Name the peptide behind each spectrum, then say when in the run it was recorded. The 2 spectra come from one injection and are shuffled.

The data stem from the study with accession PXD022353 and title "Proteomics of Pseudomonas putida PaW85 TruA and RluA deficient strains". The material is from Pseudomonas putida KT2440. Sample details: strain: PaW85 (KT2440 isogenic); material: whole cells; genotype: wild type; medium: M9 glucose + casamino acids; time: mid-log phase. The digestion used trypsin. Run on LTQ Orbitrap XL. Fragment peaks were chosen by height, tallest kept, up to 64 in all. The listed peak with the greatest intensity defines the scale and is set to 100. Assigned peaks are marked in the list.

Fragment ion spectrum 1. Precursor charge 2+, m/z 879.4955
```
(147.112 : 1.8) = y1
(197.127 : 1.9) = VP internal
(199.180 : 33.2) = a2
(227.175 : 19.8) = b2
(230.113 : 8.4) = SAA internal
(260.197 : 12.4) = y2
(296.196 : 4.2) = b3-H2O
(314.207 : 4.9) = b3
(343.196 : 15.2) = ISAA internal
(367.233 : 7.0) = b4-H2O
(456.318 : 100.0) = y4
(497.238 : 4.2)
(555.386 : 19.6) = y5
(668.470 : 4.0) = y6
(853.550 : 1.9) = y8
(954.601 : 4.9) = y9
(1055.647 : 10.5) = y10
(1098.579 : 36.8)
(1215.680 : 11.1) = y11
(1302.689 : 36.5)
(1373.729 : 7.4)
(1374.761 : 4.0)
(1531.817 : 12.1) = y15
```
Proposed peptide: IISAASC[Carbamidomethyl]TTNAIVPVLK - 0.99
Elution time: 151.5 minutes

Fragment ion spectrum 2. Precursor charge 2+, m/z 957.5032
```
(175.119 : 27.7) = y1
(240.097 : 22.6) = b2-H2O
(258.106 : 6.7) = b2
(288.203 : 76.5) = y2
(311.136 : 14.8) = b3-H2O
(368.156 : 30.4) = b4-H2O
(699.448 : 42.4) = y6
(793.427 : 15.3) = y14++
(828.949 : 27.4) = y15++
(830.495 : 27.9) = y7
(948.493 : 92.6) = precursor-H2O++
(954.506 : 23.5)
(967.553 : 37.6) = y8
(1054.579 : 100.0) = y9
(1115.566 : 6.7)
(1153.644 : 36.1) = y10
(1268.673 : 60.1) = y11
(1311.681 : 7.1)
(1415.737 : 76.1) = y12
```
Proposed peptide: EQAGLFDVSHMGQIILR - 0.90
Elution time: 202.9 minutes